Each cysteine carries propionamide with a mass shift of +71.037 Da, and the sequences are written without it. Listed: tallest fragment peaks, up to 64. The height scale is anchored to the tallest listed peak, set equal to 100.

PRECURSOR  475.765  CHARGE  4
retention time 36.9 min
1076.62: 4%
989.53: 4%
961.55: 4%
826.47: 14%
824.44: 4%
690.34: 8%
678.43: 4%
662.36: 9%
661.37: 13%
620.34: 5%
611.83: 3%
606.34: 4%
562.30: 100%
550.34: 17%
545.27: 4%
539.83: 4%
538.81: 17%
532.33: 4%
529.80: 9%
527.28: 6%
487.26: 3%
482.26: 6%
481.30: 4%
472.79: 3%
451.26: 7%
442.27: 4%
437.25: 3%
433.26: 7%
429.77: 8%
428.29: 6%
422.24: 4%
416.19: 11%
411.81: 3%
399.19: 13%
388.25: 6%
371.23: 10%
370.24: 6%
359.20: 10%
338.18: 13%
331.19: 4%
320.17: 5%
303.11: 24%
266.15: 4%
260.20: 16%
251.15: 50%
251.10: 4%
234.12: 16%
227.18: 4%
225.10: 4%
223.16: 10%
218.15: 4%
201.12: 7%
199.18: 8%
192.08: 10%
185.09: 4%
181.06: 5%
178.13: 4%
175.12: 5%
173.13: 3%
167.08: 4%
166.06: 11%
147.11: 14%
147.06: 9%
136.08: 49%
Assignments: y1+ +K 147.11, y2+ +L 260.20, y3+ +Q 388.25, y4+ +C 562.30, y5+ +V 661.37, y5++ 331.19, y6+ +Y 824.44, b2+ +LH 251.15, b3+ +S 338.18, b4+ +L 451.26, b5+ +V 550.34, b6+ +K 678.43, b9++ +PSV 481.30, b10+ +D 1076.62, b10++ 538.81, b11++ +Y 620.34, y3-H2O+ 370.24, y3-NH3+ 371.23, y4-NH3+ 545.27, b3-H2O+ 320.17, b4-H2O+ 433.26, b5-H2O+ 532.33, b10-H2O++ 529.80, b11-NH3++ 611.83, a2+ 223.16, PS-H2O internal 167.08, SL-CO internal 173.13, PS internal 185.09, SL internal 201.12, HS internal 225.10, CQ internal 303.11, PSVD internal 399.19, CQL internal 416.19, SLVK internal 428.29, HSLV internal 437.25, Y immonium 136.08
Best hit: LHSLVKPSVDYVCQLK [near certain, 99%]
Mods: only the fixed ones; Elemental formula: C86H142N22O24S; Theoretical neutral mass: 1899.0288 Da; Explained intensity: 72%; Cleavages seen: 12 of 15; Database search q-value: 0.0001; Organism: Homo sapiens; Observed mass: 1899.031 Da; Residues the ladder does not order: L1-H2, P7-V9

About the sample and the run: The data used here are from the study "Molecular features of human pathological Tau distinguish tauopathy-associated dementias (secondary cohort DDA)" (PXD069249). The sample was obtained from Homo sapiens. The sample: material: brain tissue, Brodmann area 39; extract: sarkosyl-insoluble fraction; clinical group: progressive supranuclear palsy. Cleaved with trypsin. Instrument: Q Exactive HF, HCD.